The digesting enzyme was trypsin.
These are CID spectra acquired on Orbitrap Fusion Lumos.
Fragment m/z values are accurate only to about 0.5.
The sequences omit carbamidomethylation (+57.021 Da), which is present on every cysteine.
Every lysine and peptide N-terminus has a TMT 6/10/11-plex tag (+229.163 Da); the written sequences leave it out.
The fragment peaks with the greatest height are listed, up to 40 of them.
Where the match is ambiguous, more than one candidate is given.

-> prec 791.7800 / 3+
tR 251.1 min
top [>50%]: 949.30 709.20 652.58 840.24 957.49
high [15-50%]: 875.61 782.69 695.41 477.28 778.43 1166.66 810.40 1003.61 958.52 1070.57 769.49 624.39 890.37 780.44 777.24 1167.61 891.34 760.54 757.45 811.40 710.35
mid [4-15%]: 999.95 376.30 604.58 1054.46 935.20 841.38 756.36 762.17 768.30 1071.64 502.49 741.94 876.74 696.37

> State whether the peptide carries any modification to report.
No modifications to list.

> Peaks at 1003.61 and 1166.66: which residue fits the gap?
It works out to 163.05, which fits tyrosine (Y) (residue mass 163.06).

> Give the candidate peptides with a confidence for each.
IFSAEIIYHLFDAFTK (99%)

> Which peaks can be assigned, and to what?
y1 at 376.30 | y2 at 477.28 | y3 at 624.39 | y4 at 695.41 | y5 at 810.40 | y6 at 957.49 | y7 at 1070.57 | y8(2+) at 604.58 | b7 at 1003.61 | b8 at 1166.66 | b9(2+) at 652.58 | b10(2+) at 709.20 | b11(2+) at 782.69 | b12(2+) at 840.24 | b13(2+) at 875.61 | b14(2+) at 949.30 | b15(2+) at 999.95 | y4 iso1 at 696.37 | y5 iso1 at 811.40 | y6 iso1 at 958.52 | y7 iso1 at 1071.64 | b8 iso1 at 1167.61

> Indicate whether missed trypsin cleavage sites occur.
Count: 0.

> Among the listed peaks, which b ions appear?
b7, b8, b9, b10, b11, b12, b13, b14 and b15.

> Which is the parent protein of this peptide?
Eukaryotic translation initiation factor 5B (Eif5b, B2GUV7), residues 1052 to 1067; it is shared, with other genes numbering 2.

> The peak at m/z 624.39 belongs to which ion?
The signal at m/z 624.39 is annotated y3: the last 3 residues (FTK), charge 1+.